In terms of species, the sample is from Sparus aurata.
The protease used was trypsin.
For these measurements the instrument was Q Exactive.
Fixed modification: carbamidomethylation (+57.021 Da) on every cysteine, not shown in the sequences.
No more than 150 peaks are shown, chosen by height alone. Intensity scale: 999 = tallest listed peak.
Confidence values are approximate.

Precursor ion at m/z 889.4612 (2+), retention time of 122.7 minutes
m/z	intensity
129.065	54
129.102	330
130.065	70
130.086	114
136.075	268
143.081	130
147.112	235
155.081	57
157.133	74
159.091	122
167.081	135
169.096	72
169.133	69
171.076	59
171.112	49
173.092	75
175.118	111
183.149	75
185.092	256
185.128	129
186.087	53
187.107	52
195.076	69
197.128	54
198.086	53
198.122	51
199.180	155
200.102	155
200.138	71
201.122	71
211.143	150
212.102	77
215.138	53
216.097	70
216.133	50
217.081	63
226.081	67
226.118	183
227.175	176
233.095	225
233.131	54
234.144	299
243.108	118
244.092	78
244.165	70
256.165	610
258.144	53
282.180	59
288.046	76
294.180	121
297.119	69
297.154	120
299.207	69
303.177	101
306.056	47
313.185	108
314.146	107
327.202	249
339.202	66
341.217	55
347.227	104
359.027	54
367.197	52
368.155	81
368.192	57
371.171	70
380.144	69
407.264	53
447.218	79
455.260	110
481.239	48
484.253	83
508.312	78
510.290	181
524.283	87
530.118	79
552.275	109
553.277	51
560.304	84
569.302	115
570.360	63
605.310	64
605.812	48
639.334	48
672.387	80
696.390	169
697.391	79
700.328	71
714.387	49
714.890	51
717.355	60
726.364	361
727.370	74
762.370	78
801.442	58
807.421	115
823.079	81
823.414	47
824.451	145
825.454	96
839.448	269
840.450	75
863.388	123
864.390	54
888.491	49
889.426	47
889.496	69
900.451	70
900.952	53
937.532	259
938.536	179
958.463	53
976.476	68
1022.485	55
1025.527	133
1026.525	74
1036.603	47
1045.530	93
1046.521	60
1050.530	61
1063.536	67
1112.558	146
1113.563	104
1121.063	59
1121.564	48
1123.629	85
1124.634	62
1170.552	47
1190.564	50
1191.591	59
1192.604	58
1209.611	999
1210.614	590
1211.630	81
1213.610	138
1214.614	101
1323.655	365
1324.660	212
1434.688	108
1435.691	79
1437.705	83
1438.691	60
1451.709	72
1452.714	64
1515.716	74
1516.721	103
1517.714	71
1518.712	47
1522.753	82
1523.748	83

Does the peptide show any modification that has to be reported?
The answer is no.

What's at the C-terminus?
Lysine, symbol K.

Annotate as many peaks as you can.
147.112 -> y1 +K, 234.144 -> y2 +S, 347.227 -> y3 +I, 510.290 -> y4 +Y, 639.334 -> y5 +E, 726.364 -> y6 +S, 839.448 -> y7 +I, 1025.527 -> y8 +W, 1112.558 -> y9 +S, 1209.611 -> y10 +P, 605.310 -> y10 2+, 1323.655 -> y11 +N, 1451.709 -> y12 +Q, 1522.753 -> y13 +A, 143.081 -> b2 +AA, 256.165 -> b3 +L, 327.202 -> b4 +A, 455.260 -> b5 +Q, 569.302 -> b6 +N, 129.102 -> y1-H2O, 130.086 -> y1-NH3, 216.133 -> y2-H2O, 1191.591 -> y10-H2O, 1434.688 -> y12-NH3, 717.355 -> y12-H2O 2+, 552.275 -> b6-NH3, 299.207 -> a4, 157.133 -> int. AL-CO, 167.081 -> int. PS-H2O, 185.092 -> int. PS, 185.128 -> int. AL, 200.102 -> int. AQ, 201.122 -> int. IS, 212.102 -> int. NP, 217.081 -> int. SE, 243.108 -> int. QN, 313.185 -> int. LAQ, 314.146 -> int. AQN, 371.171 -> int. PSW, 380.144 -> int. SEY, 484.253 -> int. PSWI, 700.328 -> int. PSWISE, 136.075 -> imm(Y), 159.091 -> imm(W), 553.277 -> b6-NH3 isotope, 605.812 -> y10 2+ isotope, 727.370 -> y6 isotope, 840.450 -> y7 isotope, 1026.525 -> y8 isotope, 1113.563 -> y9 isotope, 1192.604 -> y10-H2O isotope, 1210.614 -> y10 isotope, 1324.660 -> y11 isotope, 1435.691 -> y12-NH3 isotope, 1452.714 -> y12 isotope, 1523.748 -> y13 isotope

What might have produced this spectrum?
AALAQNPSWISEYISK 99%

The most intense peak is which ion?
The ion y10 gives the peak at m/z 1209.611; it corresponds to the last 10 residues (PSWISEYISK), charge 1+.

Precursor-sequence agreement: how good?
By calculation the m/z is 889.4596, which means an error of +1.8 ppm.